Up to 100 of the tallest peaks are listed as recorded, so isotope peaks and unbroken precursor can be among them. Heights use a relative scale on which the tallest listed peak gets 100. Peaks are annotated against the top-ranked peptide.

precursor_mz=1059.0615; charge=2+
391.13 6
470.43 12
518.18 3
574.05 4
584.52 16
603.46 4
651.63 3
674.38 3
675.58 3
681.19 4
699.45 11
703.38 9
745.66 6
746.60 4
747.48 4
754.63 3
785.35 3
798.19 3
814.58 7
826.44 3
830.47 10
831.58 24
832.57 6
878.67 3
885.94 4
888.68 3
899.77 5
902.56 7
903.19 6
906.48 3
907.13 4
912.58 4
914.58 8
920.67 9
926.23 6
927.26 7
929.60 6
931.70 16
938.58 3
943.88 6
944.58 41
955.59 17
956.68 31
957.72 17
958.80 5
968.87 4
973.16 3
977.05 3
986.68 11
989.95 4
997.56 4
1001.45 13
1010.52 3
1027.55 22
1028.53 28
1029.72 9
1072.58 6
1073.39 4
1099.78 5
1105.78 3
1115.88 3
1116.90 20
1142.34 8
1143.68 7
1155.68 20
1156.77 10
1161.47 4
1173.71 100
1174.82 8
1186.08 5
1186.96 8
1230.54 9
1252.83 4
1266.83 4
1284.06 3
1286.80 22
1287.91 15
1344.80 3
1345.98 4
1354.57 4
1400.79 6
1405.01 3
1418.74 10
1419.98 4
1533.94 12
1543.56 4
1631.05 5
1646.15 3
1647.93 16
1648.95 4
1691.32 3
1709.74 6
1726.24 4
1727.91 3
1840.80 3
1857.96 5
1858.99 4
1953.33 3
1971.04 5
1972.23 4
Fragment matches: 470.43: y4; 584.52: y5 +N; 699.45: y6 +D; 830.47: y7 +M; 931.70: y8 +T; 1116.90: y10 +AN; 1173.71: y11 +G; 1286.80: y12 +I; 902.56: y16²⁺; 703.38: b6; 831.58: b7 +Q; 944.58: b8 +I; 1001.45: b9 +G; 1072.58: b10 +A; 1418.74: b13 +NTM; 1533.94: b14 +D; 1647.93: b15 +N; 1857.96: b17 +PL; 1971.04: b18 +L; 914.58: y8-NH3; 1027.55: y9-H2O; 1028.53: y9-NH3; 1155.68: y11-H2O; 814.58: b7-NH3; 1400.79: b13-H2O; 1727.91: b16-NH3; 832.57: b7 13C; 1029.72: y9-NH3 13C; 1073.39: b10 13C; 1156.77: y11-H2O 13C; 1174.82: y11 13C; 1648.95: b15 13C; 1858.99: b17 13C; 1972.23: b18 13C
Assignment: AIEIFEQIGANTMDNPLLK [0.90]
Mods: none; Elemental formula: C94H153N23O30S; Monoisotopic mass: 2116.0874 Da; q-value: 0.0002; Precursor neutral mass: 2116.108 Da

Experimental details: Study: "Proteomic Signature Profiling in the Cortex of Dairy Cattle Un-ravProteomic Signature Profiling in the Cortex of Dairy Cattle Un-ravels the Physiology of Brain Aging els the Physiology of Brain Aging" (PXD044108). organism=Bos taurus. Conditions of this sample: material: brain cortex; health: healthy; treatment: adult (7-12 years). Digestion of the proteins employed trypsin. Precursors were fragmented using CID; instrument: LTQ Orbitrap. Fragment m/z values are accurate only to about 0.5.